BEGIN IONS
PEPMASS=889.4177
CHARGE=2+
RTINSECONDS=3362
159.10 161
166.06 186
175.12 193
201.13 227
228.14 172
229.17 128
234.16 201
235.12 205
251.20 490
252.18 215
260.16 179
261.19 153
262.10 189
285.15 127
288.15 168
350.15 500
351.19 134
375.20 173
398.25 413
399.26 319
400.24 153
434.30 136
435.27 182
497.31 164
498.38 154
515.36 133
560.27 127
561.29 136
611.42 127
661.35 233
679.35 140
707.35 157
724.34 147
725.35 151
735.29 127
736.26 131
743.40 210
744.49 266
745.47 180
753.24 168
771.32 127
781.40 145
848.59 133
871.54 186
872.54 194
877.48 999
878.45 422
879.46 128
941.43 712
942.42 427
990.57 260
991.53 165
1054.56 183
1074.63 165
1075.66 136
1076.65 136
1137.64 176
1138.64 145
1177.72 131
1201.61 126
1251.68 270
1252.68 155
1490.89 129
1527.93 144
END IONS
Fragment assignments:
175.12	y1 +R
262.10	y2 +S
941.43	y8
1054.56	y9 +L
1201.61	y10 +F
235.12	b2 +YA
350.15	b3 +D
724.34	b6 +INF
560.27	b5-NH3
707.35	b6-NH3
435.27	a4
351.19	b3 M+1
942.42	y8 M+1
ID: YADINFLPSNSM[Oxidation]FSR, probable
Mods: oxidation on M12
Calculated mass: 1776.8141 Da
Error: +3.8 ppm
Cleavages seen: 7 of 14
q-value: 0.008
Species: Trypanosoma brucei

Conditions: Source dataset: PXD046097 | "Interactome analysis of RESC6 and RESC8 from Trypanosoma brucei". Taxon: Trypanosoma brucei. The sample: strain: procyclic form 29-13; material: mitochondrial extract; extract: streptavidin pulldown of biotinylated proteins; genotype: RESC8-TurboID, RESC14 RNAi. Cleaved with trypsin. Fragmentation was carried out by HCD, with Orbitrap Fusion Lumos as the instrument. The fragment scans are low resolution (about ±0.5 m/z).